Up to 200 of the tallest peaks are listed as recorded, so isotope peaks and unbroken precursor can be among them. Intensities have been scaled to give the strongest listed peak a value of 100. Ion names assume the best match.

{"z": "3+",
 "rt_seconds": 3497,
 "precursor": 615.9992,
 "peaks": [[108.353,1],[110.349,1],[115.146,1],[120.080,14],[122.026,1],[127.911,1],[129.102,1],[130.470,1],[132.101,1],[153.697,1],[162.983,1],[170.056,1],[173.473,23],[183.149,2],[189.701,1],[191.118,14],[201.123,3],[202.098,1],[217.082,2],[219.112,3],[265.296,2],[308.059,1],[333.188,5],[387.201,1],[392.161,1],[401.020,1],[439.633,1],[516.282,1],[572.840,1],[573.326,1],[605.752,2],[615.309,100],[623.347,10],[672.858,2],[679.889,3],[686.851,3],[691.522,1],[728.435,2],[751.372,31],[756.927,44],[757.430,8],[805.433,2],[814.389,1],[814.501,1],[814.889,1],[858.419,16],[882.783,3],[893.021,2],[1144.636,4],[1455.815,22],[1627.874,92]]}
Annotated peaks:
| m/z | ion |
|---|---|
| 333.188 | y3 |
| 516.282 | y9++ |
| 1144.636 | y10 |
| 623.347 | y11++ |
| 679.889 | y12++ |
| 1455.815 | y13 |
| 756.927 | y14++ |
| 1627.874 | y15 |
| 219.112 | b2 |
| 805.433 | y15-H2O++ |
| 191.118 | a2 |
| 120.080 | Imm-F |
| 757.430 | y14++ M+1 |
Call: AFDGPITITIVNRDGTR
Assignment confidence: 99%
Close rivals: none
Precursor error: +0.7 ppm | Protein match: CD44 antigen (CD44, P16070) | Residues: 138-154 | Taxon: Homo sapiens | Residues whose order the peaks leave open: A1-F2, T9-D14, G15-R17

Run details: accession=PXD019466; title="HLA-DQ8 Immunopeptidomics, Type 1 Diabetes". The sample comes from Homo sapiens. Take into account that no protease digestion was applied to these peptides. What were the spectra measured on? Orbitrap Fusion.